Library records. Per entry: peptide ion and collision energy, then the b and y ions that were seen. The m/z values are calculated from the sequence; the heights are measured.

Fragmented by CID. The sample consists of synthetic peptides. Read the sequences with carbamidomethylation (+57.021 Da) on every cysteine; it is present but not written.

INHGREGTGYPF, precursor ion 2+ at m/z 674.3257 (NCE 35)
228.134 [14] [b2]
263.139 [559] [y2]
354.183 [5] [b6^2+]
365.193 [45] [b3]
382.694 [3] [b7^2+]
422.215 [3] [b4]
426.202 [46] [y3]
433.217 [8] [b8^2+]
461.728 [29] [b9^2+]
483.224 [26] [y4]
492.233 [4] [y9^2+]
543.260 [447] [b10^2+]
560.762 [777] [y10^2+]
578.316 [40] [b5]
584.271 [20] [y5]
591.786 [279] [b11^2+]
617.784 [165] [y11^2+]
641.293 [33] [y6]
707.358 [33] [b6]
764.380 [31] [b7]
770.336 [9] [y7]
865.427 [73] [b8]
922.449 [98] [b9]
926.437 [32] [y8]
983.458 [189] [y9]
1085.512 [1000] [b10]
1120.517 [82] [y10]
1182.565 [1] [b11]
1234.560 [2] [y11]

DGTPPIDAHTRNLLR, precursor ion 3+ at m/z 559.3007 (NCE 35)
173.056 [1] [b2]
175.119 [3] [y1]
201.147 [1] [y3^2+]
258.169 [1] [y4^2+]
274.103 [47] [b3]
288.203 [1] [y2]
336.219 [1] [y5^2+]
371.156 [2] [b4]
386.743 [3] [y6^2+]
401.287 [1] [y3]
455.272 [2] [y7^2+]
468.209 [1000] [b5]
490.791 [24] [y8^2+]
503.235 [2] [b10^2+]
515.330 [20] [y4]
581.286 [1] [b11^2+]
581.293 [1] [b6]
604.847 [5] [y10^2+]
653.373 [47] [y11^2+]
671.431 [1] [y5]
696.320 [2] [b7]
701.899 [691] [y12^2+]
751.392 [1] [b14^2+]
752.423 [5] [y13^2+]
767.357 [1] [b8]
772.479 [1] [y6]
904.416 [1] [b9]
980.575 [1] [y8]

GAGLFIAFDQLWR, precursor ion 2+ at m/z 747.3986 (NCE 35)
299.171 [44] [b4]
361.198 [278] [y2]
446.240 [177] [b5]
468.240 [35] [y7^2+]
474.282 [204] [y3]
559.324 [417] [b6]
598.317 [147] [y9^2+]
602.341 [283] [y4]
630.361 [364] [b7]
654.859 [79] [y10^2+]
683.369 [145] [y11^2+]
717.368 [388] [y5]
718.888 [1000] [y12^2+]
777.429 [90] [b8]
864.436 [615] [y6]
892.456 [84] [b9]
935.473 [958] [y7]
1020.515 [186] [b10]
1048.557 [375] [y8]
1133.599 [266] [b11]
1195.626 [292] [y9]
1319.678 [173] [b12]
1365.731 [7] [y11]

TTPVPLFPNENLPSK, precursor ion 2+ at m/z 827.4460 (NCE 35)
300.155 [5] [b3]
331.198 [50] [y3]
399.224 [76] [b4]
401.209 [1] [y7^2+]
444.282 [15] [y4]
449.735 [3] [y8^2+]
496.277 [16] [b5]
523.269 [10] [y9^2+]
558.325 [14] [y5]
609.361 [31] [b6]
628.338 [673] [y11^2+]
677.872 [6] [y12^2+]
687.367 [2] [y6]
726.398 [1000] [y13^2+]
756.429 [61] [b7]
776.922 [18] [y14^2+]
801.410 [15] [y7]
853.482 [30] [b8]
898.463 [260] [y8]
967.525 [12] [b9]
1045.531 [95] [y9]
1096.567 [6] [b10]
1158.615 [13] [y10]
1210.610 [8] [b11]
1255.668 [605] [y11]
1323.694 [45] [b12]
1354.737 [6] [y12]
1420.747 [1] [b13]
1451.789 [25] [y13]
1507.779 [4] [b14]

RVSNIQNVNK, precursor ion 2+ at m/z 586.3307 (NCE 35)
256.177 [32] [b2]
261.156 [383] [y2]
285.672 [16] [b5^2+]
343.209 [52] [b3]
349.701 [20] [b6^2+]
358.208 [5] [y6^2+]
360.224 [95] [y3]
406.722 [92] [b7^2+]
415.230 [6] [y7^2+]
456.257 [143] [b8^2+]
457.252 [286] [b4]
458.746 [3] [y8^2+]
474.267 [173] [y4]
508.280 [11] [y9^2+]
513.278 [55] [b9^2+]
570.336 [411] [b5]
602.326 [62] [y5]
698.394 [477] [b6]
715.410 [89] [y6]
812.437 [472] [b7]
829.453 [15] [y7]
911.506 [1000] [b8]
916.485 [28] [y8]
1015.553 [41] [y9]
1025.549 [458] [b9]

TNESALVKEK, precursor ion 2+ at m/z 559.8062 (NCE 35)
216.098 [375] [b2]
276.155 [168] [y2]
344.224 [4] [y6^2+]
345.140 [204] [b3]
387.740 [44] [y7^2+]
404.250 [439] [y3]
422.232 [6] [b8^2+]
432.173 [78] [b4]
452.261 [169] [y8^2+]
486.753 [35] [b9^2+]
503.210 [420] [b5]
503.319 [420] [y4]
509.282 [302] [y9^2+]
616.294 [492] [b6]
616.403 [492] [y5]
687.440 [447] [y6]
715.362 [159] [b7]
774.472 [1000] [y7]
843.457 [30] [b8]
903.515 [942] [y8]
972.500 [261] [b9]
1017.557 [23] [y9]

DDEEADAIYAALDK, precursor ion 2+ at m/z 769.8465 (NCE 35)
231.061 [20] [b2]
262.140 [81] [y2]
360.104 [71] [b3]
375.224 [111] [y3]
397.226 [42] [y7^2+]
446.261 [259] [y4]
489.146 [177] [b4]
490.258 [25] [y9^2+]
517.298 [366] [y5]
525.777 [20] [y10^2+]
560.183 [229] [b5]
590.298 [36] [y11^2+]
654.820 [91] [y12^2+]
675.210 [192] [b6]
680.361 [1000] [y6]
712.333 [45] [y13^2+]
746.247 [288] [b7]
793.445 [483] [y7]
859.332 [663] [b8]
864.483 [348] [y8]
979.509 [666] [y9]
1022.395 [283] [b9]
1050.547 [667] [y10]
1093.432 [271] [b10]
1164.469 [230] [b11]
1179.589 [262] [y11]
1277.553 [230] [b12]
1308.632 [31] [y12]
1392.580 [64] [b13]

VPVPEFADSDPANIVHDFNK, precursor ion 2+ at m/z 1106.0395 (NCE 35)
393.250 [1] [b4]
408.224 [45] [y3]
522.292 [14] [b5]
523.251 [63] [y4]
577.801 [3] [y10^2+]
635.315 [3] [y11^2+]
660.310 [167] [y5]
669.361 [20] [b6]
678.831 [5] [y12^2+]
736.344 [3] [y13^2+]
740.398 [25] [b7]
759.378 [127] [y6]
771.863 [6] [y14^2+]
844.918 [8] [b16^2+]
845.397 [54] [y15^2+]
855.425 [173] [b8]
872.462 [40] [y7]
902.431 [45] [b17^2+]
909.918 [6] [y16^2+]
942.457 [18] [b9]
958.445 [785] [y17^2+]
975.965 [25] [b18^2+]
986.505 [51] [y8]
1007.979 [152] [y18^2+]
1032.987 [60] [b19^2+]
1056.505 [89] [y19^2+]
1057.484 [641] [b10]
1057.542 [641] [y9]
1154.536 [1000] [b11]
1154.595 [1000] [y10]
1225.573 [21] [b12]
1269.622 [63] [y11]
1339.616 [41] [b13]
1356.654 [270] [y12]
1452.701 [58] [b14]
1471.681 [89] [y13]
1542.718 [76] [y14]
1551.769 [71] [b15]
1688.828 [62] [b16]
1689.787 [76] [y15]
1803.855 [43] [b17]
1818.829 [9] [y16]
1915.882 [95] [y17]
1950.923 [10] [b18]

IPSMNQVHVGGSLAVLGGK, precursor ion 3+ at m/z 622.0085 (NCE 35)
187.624 [1] [y4^2+]
204.134 [5] [y2]
211.144 [58] [b2]
237.158 [7] [y5^2+]
261.156 [38] [y3]
272.676 [3] [y6^2+]
298.176 [21] [b3]
329.218 [1] [y7^2+]
372.734 [1] [y8^2+]
374.240 [40] [y4]
401.245 [16] [y9^2+]
429.217 [15] [b4]
429.756 [9] [y10^2+]
454.226 [414] [b8^2+]
473.308 [27] [y5]
479.290 [48] [y11^2+]
503.761 [180] [b9^2+]
532.271 [62] [b10^2+]
543.260 [25] [b5]
544.345 [87] [y6]
547.819 [125] [y12^2+]
560.782 [38] [b11^2+]
597.354 [86] [y13^2+]
604.298 [59] [b12^2+]
657.429 [43] [y7]
660.840 [35] [b13^2+]
661.383 [35] [y14^2+]
671.318 [15] [b6]
696.359 [37] [b14^2+]
718.404 [178] [y15^2+]
744.461 [32] [y8]
745.893 [54] [b15^2+]
770.387 [70] [b7]
783.925 [142] [y16^2+]
801.483 [93] [y9]
802.435 [54] [b16^2+]
827.441 [1000] [y17^2+]
830.946 [14] [b17^2+]
858.504 [419] [y10]
859.456 [195] [b18^2+]
875.967 [682] [y18^2+]
907.445 [64] [b8]
957.573 [168] [y11]
1006.514 [1] [b9]
1094.632 [28] [y12]
1207.589 [2] [b12]
1391.710 [1] [b14]
1490.778 [4] [b15]

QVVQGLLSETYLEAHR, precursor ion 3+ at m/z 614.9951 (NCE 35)
175.119 [13] [y1]
192.111 [2] [y3^2+]
228.134 [68] [b2]
256.632 [6] [y4^2+]
312.178 [48] [y2]
313.174 [33] [y5^2+]
327.203 [26] [b3]
383.215 [111] [y3]
445.230 [84] [y7^2+]
455.261 [22] [b4]
509.751 [36] [y8^2+]
512.258 [197] [y4]
512.283 [197] [b5]
553.267 [104] [y9^2+]
625.342 [185] [y5]
625.367 [185] [b6]
666.351 [83] [y11^2+]
694.862 [1000] [y12^2+]
738.451 [22] [b7]
758.891 [521] [y13^2+]
788.405 [117] [y6]
808.426 [739] [y14^2+]
825.483 [3] [b8]
834.933 [28] [b15^2+]
857.960 [23] [y15^2+]
889.453 [71] [y7]
954.525 [6] [b9]
1018.495 [24] [y8]
1055.573 [4] [b10]
1105.527 [38] [y9]
1218.611 [5] [y10]
1218.636 [5] [b11]
1331.695 [1] [y11]
1331.721 [1] [b12]
1388.717 [2] [y12]
1516.775 [1] [y13]